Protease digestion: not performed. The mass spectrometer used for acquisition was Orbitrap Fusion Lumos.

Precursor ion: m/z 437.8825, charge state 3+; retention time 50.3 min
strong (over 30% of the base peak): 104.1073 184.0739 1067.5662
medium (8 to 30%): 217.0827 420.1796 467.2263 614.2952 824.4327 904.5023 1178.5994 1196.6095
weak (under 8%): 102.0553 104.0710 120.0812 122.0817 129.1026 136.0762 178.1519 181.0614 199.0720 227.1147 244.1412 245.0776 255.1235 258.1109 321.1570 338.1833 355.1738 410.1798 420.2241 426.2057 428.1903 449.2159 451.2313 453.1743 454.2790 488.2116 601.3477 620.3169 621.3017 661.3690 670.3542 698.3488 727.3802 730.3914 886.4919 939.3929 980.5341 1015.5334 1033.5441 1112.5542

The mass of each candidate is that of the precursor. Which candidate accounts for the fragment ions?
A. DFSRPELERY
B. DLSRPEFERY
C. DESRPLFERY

Choice C (DESRPLFERY).

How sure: secure
Fragment annotation:
102.06	imm. E
120.08	imm. F
136.08	imm. Y
217.08	a2
244.14	internal-SR
245.08	b2
321.16	y2-NH3
338.18	y2
449.22	y3-H2O
454.28	internal-SRPL
467.23	y3
488.21	b4
614.30	y4
670.35	a6
698.35	b6
727.38	y5
824.43	y6
980.53	y7
1067.57	y8
1112.55	b9-H2O
1178.60	y9-H2O
1196.61	y9